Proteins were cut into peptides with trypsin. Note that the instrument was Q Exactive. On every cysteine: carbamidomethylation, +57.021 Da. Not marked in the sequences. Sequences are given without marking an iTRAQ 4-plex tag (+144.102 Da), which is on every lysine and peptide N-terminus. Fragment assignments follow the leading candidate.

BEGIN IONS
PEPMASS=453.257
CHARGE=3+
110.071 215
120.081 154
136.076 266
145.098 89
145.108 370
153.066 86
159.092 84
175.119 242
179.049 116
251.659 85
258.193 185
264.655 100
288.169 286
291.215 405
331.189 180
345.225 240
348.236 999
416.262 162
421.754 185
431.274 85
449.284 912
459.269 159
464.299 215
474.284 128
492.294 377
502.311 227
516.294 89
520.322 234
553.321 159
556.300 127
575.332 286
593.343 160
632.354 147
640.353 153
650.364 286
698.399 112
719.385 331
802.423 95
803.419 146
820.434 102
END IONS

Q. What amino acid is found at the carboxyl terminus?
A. Residue: lysine (K).

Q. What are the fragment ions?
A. immonium F 120.081 | intact tag 145.108 | y4-H2O++ 251.659 | b1 258.193 | y1 291.215 | b2 345.225 | y2 348.236 | y3-H2O 431.274 | y3 449.284 | a3 464.299 | b3-H2O 474.284 | b3 492.294 | y4-H2O 502.311 | y4 520.322 | b4-H2O 575.332 | b4 593.343 | b5-H2O 632.354 | b5 650.364 | b6-H2O 719.385 | b7-H2O 820.434

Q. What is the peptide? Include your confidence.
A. ISFTGSTATGK, very high